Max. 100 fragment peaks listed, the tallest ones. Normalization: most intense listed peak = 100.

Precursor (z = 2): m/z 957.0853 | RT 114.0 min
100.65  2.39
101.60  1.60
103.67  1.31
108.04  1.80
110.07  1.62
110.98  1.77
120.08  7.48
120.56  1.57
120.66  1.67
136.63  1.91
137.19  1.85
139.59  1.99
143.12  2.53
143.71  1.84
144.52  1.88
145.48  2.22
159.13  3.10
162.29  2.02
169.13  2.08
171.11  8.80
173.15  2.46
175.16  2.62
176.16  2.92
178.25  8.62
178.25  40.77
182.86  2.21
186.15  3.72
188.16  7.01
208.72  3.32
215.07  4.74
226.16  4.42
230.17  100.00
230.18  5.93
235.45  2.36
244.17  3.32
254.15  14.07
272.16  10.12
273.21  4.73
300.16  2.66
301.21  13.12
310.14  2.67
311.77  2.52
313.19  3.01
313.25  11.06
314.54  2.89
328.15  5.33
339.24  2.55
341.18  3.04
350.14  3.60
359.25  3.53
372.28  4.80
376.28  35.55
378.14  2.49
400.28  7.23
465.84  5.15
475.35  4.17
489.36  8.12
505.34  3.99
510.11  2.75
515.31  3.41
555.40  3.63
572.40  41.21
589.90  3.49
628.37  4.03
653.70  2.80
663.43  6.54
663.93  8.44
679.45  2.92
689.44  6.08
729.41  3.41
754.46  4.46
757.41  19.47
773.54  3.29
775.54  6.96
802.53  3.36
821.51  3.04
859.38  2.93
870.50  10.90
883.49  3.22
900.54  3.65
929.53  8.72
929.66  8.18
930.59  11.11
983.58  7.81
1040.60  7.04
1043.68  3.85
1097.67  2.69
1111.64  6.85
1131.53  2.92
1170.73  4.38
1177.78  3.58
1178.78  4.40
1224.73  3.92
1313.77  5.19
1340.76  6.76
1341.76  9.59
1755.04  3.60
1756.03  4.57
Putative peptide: [TMT6plex]-AVGNGEIIGALAELK[TMT6plex] (confidence 0.99)
Modifications: a TMT 6/10/11-plex tag on the N-terminus and a TMT 6/10/11-plex tag on K15; Chemical formula: C80[13C]8H151N19[15N]2O25; Calculated mass: 1912.1399 Da; Matched intensity: 41%; Cleavages seen: 11 of 14; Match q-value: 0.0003; Taxon: Desulfitobacterium hafniense; Residues the ladder does not order: G3-G5, A12-E13
Fragment assignments:
y1: 376.28
y2: 489.36
y4: 689.44
y5: 802.53
y7: 930.59
y8: 1043.68
b1: 301.21
b2: 400.28
b5: 628.37
b6: 757.41
b7: 870.50
b8: 983.58
b9: 1040.60
b10: 1111.64
b11: 1224.73
y1-NH3: 359.25
a1: 273.21
a2: 372.28
a6: 729.41
GEI internal: 300.16
GALA internal: 313.19
whole tag: 230.17

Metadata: The origin of the sample is Desulfitobacterium hafniense DCB-2. Conditions of this sample: strain: DCB-2; material: cells; extract: OFF-Gel peptide fraction; fraction: 02. Proteins were subjected to digestion with trypsin. Spectra were recorded on Orbitrap Fusion Lumos using HCD fragmentation.